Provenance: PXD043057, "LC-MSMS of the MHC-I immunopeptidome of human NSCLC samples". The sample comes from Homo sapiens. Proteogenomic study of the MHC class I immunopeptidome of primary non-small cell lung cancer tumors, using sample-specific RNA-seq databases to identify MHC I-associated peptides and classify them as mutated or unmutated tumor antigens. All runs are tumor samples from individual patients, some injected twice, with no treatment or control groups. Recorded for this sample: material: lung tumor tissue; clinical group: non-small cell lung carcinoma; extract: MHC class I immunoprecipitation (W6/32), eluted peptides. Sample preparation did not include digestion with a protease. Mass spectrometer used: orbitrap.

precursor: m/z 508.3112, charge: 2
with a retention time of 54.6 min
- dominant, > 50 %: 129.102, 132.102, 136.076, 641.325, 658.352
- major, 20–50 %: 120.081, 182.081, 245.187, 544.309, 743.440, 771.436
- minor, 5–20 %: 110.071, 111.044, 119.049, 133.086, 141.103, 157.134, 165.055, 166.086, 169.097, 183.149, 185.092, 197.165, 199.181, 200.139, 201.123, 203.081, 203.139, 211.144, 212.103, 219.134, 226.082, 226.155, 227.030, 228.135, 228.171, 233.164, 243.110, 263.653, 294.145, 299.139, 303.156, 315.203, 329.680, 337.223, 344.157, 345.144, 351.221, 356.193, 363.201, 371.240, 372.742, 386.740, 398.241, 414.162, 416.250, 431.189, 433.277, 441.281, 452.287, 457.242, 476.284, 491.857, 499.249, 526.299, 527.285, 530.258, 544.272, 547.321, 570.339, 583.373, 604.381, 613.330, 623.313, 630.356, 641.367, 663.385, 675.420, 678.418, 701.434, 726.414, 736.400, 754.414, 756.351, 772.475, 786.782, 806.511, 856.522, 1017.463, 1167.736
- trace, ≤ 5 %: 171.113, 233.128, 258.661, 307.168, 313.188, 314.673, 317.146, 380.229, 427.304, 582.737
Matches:
1. KVSTQNLLL | 99%
PTMs: none
Formula: C45H82N12O14
Calculated monoisotopic mass: 1014.6073 Da
Error: +0.5 ppm
Explained intensity: 37%
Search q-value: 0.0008
Precursor neutral mass: 1014.608 Da
Order not shown by the fragments: K1-V2
Ions assigned: 132.102 = y(1) +L, 245.187 = y(2) +L, 228.171 = b(2) +KV, 315.203 = b(3) +S, 416.250 = b(4) +T, 544.309 = b(5) +Q, 658.352 = b(6) +N, 329.680 = b(6) 2+, 771.436 = b(7) +L, 211.144 = b(2)-NH3, 398.241 = b(4)-H2O, 526.299 = b(5)-H2O, 527.285 = b(5)-NH3, 263.653 = b(5)-H2O 2+, 641.325 = b(6)-NH3, 754.414 = b(7)-NH3, 630.356 = a(6), 743.440 = a(7), 317.146 = internal STQ, 344.157 = internal TQN, 356.193 = internal QNL, 431.189 = internal STQN, 457.242 = internal TQNL